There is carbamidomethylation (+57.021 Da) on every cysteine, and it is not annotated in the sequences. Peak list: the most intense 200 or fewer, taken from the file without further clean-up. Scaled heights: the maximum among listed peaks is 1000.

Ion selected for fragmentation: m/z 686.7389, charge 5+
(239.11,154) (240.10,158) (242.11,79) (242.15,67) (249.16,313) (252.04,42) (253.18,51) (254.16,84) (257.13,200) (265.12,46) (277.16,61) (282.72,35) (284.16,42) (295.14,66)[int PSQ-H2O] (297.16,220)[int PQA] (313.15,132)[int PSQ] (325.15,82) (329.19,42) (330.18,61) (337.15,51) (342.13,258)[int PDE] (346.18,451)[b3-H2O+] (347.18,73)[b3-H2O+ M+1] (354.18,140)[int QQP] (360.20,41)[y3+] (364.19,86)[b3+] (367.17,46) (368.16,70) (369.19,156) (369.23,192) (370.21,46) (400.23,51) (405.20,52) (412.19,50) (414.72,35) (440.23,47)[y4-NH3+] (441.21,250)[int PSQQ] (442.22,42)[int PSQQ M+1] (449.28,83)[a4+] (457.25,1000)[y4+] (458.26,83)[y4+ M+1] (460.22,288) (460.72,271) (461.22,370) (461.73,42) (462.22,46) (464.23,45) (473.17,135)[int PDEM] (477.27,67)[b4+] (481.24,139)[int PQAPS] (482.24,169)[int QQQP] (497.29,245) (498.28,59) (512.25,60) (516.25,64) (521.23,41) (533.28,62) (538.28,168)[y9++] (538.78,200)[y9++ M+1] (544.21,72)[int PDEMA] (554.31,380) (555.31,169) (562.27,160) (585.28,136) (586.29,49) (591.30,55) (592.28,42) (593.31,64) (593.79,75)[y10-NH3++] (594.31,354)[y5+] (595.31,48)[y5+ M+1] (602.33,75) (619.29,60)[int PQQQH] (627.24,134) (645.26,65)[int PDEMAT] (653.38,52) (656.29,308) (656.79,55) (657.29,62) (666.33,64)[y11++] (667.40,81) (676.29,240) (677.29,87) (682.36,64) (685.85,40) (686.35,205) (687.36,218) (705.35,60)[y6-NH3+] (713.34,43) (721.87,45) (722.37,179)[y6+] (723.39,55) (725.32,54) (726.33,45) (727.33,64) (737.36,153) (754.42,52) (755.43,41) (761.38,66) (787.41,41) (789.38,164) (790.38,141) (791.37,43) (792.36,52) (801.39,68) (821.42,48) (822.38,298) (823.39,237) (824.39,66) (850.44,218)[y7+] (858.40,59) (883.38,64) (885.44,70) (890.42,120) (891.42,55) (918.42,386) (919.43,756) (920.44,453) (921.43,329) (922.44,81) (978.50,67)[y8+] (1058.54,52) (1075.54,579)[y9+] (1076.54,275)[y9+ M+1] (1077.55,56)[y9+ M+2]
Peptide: VTYIPDEMATPQAPSQQLQQQPQQQHPQGR (prob. 90%)
Modified residues: none
Molecular formula: C146H229N45O49S
Theoretical neutral mass: 3428.6531 Da
Precursor mass error: +1.4 ppm
Explained intensity: 36%
Cleavages seen: 10 of 29
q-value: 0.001
Observed mass: 3428.658 Da
Stretches of unproven order: V1-Y3, P5-Q19, Q28-R30

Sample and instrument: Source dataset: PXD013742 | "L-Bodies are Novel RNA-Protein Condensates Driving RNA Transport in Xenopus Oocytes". The material is from Xenopus laevis. Formaldehyde cross-linked oocyte lysate, Sephacryl S400 size-exclusion, immunoprecipitation of void fractions, tryptic digestion, C18 Sep-Pak desalting; 90 min reversed-phase C18 gradient on Agilent 1200 HPLC with Q Exactive Plus. Conditions of this sample: material: oocyte lysate, cross-linked, size-exclusion void-volume fractions; time: stage II oocyte; treatment: control IgG immunoprecipitation. Proteins were subjected to digestion with trypsin.